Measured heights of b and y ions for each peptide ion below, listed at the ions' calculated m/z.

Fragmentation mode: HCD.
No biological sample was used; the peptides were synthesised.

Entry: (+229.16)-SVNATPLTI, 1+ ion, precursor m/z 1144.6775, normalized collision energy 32
233.150 30 y2
317.202 120 b1
416.271 140 b2
443.286 70 y4
530.314 280 b3
601.351 549 b4
702.398 999 b5
799.451 20 b6
912.535 130 b7
1013.583 80 b8

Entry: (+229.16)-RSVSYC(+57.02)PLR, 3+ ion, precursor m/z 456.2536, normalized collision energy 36
175.119 999 y1
193.132 60 y3^2
193.639 150 b1^2
237.155 90 b2^2
286.690 30 b3^2
288.203 60 y2
330.206 130 b4^2
385.256 629 y3
411.737 240 b5^2
491.245 30 y8^2
491.753 839 b6^2
540.279 70 b7^2
545.286 400 y4
596.821 130 b8^2
659.404 60 b4
708.350 220 y5
795.382 190 y6
822.467 50 b5
894.450 100 y7
981.482 90 y8
982.498 80 b6

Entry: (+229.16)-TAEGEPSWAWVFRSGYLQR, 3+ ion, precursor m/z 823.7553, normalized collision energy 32
175.119 749 y1
331.218 250 b1
531.298 250 b3
717.362 999 b5
723.378 250 y6
876.952 999 y14^2
901.446 250 b7
969.984 250 y16^2
1148.073 250 b18^2
1158.563 749 b9

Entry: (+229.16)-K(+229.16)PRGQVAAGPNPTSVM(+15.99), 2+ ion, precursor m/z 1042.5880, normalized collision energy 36
166.053 230 y1
265.122 80 y2
352.154 40 y3
550.254 250 y5
587.428 380 b1
633.906 120 b8^2
662.417 220 b9^2
710.943 60 b10^2
767.965 999 b11^2
816.491 160 b12^2
867.015 559 b13^2
910.531 659 b14^2
960.065 420 b15^2
1025.662 70 b5
1124.730 60 b6
1195.768 100 b7
1266.805 180 b8
1323.826 190 b9
1534.922 370 b11

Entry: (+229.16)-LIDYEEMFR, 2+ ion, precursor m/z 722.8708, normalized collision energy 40
175.119 999 y1
322.187 90 y2
343.254 440 b1
453.228 210 y3
456.338 150 b2
571.365 470 b3
582.270 210 y4
734.429 160 b4
863.471 250 b5
874.376 450 y6
989.403 90 y7
992.514 260 b6
1102.487 70 y8
1270.623 50 b8

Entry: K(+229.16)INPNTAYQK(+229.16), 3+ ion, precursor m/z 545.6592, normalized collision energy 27
252.671 70 y2^2
334.202 180 y3^2
376.276 509 y1
449.271 270 b6^2
471.349 290 b2
484.790 430 b7^2
504.334 849 y2
525.793 460 y7^2
566.322 130 b8^2
585.392 999 b3
667.398 969 y3
738.435 470 y4
796.488 170 b5
839.482 230 y5
968.573 100 b7

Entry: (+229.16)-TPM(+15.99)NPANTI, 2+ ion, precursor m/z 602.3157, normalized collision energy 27
132.102 33 y1
233.150 366 y2
331.218 122 b1
347.193 122 y3
515.282 211 y5
575.306 189 b3
689.349 999 b4
857.439 699 b6
873.413 22 y8
971.482 366 b7
1072.529 33 b8

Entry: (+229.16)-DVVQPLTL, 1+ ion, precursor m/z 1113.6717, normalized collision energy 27
233.150 10 y2
345.197 50 b1
443.286 60 y4
444.266 120 b2
543.334 290 b3
571.345 40 y5
671.393 999 b4
768.445 40 b5
881.529 170 b6
982.577 150 b7

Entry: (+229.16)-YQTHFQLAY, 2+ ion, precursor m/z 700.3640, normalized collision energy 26
182.081 20 y1
253.118 10 y2
366.202 60 y3
380.203 130 b4^2
453.737 170 b5^2
494.261 20 y4
517.766 999 b6^2
521.292 30 b2
574.309 709 b7^2
609.827 549 b8^2
622.340 50 b3
759.399 160 b4
778.388 10 y6
906.467 130 b5
1034.526 50 b6

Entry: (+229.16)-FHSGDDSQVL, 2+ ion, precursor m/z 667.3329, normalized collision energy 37
132.102 50 y1
231.170 100 y2
377.239 100 b1
387.193 260 b5^2
444.706 999 b6^2
479.217 569 y9^2
488.222 589 b7^2
514.298 320 b2
552.251 380 b8^2
601.330 100 b3
658.351 60 b4
773.378 150 b5
888.405 250 b6
957.427 200 y9
975.437 150 b7
1103.495 130 b8

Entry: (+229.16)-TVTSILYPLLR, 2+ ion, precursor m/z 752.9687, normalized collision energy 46
175.119 919 y1
288.203 120 y2
331.218 589 b1
401.287 30 y3
430.286 280 b2
498.340 330 y4
531.334 300 b3
618.366 999 b4
661.403 130 y5
731.450 749 b5
774.487 90 y6
844.534 500 b6
887.571 50 y7
974.603 100 y8
1007.597 70 b7
1075.651 100 y9
1174.719 70 y10